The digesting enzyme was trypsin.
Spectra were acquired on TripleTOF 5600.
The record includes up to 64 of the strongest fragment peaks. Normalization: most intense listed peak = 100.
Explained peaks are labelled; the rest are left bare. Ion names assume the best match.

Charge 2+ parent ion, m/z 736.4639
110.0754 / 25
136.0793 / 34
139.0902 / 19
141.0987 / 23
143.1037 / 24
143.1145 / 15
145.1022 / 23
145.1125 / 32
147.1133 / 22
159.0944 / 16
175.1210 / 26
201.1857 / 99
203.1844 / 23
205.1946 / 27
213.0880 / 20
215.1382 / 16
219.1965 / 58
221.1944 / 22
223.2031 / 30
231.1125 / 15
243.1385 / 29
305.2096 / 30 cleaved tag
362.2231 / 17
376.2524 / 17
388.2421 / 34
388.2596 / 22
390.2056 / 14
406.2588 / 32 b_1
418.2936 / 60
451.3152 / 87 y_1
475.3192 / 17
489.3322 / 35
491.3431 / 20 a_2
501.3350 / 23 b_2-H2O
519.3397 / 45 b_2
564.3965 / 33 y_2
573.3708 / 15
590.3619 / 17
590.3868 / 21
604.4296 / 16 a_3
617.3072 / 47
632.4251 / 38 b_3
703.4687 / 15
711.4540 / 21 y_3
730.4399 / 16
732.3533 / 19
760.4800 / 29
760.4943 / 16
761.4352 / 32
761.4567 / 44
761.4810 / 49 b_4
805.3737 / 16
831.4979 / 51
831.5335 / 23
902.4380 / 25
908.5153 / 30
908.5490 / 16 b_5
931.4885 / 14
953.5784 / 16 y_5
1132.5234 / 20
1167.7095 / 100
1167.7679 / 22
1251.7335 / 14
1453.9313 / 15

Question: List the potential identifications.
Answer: [+304.2054]-TLLEFLK[+304.2054] - very strong, 99%